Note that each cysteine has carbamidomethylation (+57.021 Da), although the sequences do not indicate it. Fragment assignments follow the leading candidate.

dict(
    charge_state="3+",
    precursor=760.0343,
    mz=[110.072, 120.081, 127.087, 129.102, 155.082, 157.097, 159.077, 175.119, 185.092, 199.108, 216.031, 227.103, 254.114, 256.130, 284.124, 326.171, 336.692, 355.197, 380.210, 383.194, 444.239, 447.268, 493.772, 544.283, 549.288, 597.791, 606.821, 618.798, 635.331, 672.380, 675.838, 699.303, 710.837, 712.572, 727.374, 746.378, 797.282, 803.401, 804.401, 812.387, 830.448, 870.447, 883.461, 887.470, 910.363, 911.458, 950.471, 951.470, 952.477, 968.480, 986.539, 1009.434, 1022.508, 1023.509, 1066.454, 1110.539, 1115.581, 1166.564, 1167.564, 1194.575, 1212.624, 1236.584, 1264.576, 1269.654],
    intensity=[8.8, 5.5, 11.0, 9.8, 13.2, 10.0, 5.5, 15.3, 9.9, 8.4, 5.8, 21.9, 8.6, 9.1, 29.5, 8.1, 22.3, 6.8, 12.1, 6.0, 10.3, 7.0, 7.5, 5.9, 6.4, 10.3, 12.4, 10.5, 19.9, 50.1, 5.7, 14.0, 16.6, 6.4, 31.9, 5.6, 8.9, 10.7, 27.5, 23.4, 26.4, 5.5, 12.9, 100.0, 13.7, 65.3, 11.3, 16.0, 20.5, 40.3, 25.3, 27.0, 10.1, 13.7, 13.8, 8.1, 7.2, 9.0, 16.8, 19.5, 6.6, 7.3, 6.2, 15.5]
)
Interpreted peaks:
* 447.27 = y(4)
* 672.38 = y(6) +PQ
* 336.69 = y(6)++
* 380.21 = y(7)++ +S
* 830.45 = y(8) +A
* 887.47 = y(9) +G
* 444.24 = y(9)++
* 986.54 = y(10) +V
* 493.77 = y(10)++
* 1115.58 = y(11) +E
* 1212.62 = y(12) +P
* 606.82 = y(12)++
* 1269.65 = y(13) +G
* 635.33 = y(13)++
* 159.08 = b(2) +SA
* 797.28 = b(7)
* 910.36 = b(8) +L
* 1009.43 = b(9) +V
* 1066.45 = b(10) +G
* 129.10 = y(1)-H2O
* 870.45 = y(9)-NH3
* 549.29 = y(11)-H2O++
* 699.30 = b(7)-H3PO4
* 812.39 = b(8)-H3PO4
* 911.46 = b(9)-H3PO4
* 968.48 = b(10)-H3PO4
* 1194.58 = b(12)-H3PO4
* 597.79 = b(12)-H3PO4++
* 675.84 = b(14)-H3PO4++
* 803.40 = b(17)-H3PO4++
* 727.37 = precursor-H3PO4+++
* 127.09 = internal GP-CO
* 155.08 = internal GP
* 157.10 = internal VG
* 185.09 = internal SP
* 199.11 = internal PE-CO
* 227.10 = internal PE
* 256.13 = internal ASP
* 284.12 = internal GPE
* 326.17 = internal PEV
* 383.19 = internal VGPE
Suggested sequence: SAAS(ph)REDLVGPEVGASPQSGRK (70%) or S(ph)AASREDLVGPEVGASPQSGRK (25%)
The fragments leave the site open.
Protein match: Ras-specific guanine nucleotide-releasing factor RalGPS2 (RALGPS2, Q86X27)

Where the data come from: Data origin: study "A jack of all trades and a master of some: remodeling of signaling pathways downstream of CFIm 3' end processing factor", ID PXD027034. The sample was prepared from Homo sapiens. Recorded for this sample: material: cultured cells (cell line). Acquisition was done on Q Exactive HF.